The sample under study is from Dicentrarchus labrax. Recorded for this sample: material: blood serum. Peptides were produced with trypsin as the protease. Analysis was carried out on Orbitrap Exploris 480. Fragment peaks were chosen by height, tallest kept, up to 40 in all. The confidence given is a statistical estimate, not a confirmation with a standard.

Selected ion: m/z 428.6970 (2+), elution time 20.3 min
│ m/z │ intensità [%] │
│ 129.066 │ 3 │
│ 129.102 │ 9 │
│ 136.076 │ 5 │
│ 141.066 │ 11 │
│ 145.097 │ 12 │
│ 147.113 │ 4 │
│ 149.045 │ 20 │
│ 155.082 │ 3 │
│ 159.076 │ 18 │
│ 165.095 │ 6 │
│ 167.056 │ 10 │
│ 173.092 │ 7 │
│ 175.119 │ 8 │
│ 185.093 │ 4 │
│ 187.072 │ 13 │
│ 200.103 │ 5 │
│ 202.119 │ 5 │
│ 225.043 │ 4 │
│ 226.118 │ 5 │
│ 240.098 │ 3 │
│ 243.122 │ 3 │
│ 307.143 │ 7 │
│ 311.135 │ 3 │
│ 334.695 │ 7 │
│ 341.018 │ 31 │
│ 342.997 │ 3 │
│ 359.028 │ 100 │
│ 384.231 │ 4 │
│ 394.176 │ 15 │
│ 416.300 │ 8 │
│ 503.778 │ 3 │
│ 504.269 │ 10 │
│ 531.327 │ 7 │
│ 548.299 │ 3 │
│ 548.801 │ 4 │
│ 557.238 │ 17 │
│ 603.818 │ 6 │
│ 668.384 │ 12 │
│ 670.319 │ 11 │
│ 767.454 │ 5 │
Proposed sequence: GELYSC[+57.0215]K
Estimated confidence: 99%
PTMs: carbamidomethylation on C6
Molecular formula: C36H57N9O13S
Calculated mass: 855.3797 Da
Precursor mass error: -0.2 ppm
Matched intensity: 24%
Bond coverage: 5 of 6
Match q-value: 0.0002
Precursor neutral mass: 855.379 Da
Residues whose order the peaks leave open: G1-E2
Fragment ions: y1-H2O 129.102 | Imm-Y 136.076 | y1 147.113 | a2 159.076 | b2 187.072 | y2 307.143 | y3 394.176 | y4 557.238 | y5 670.319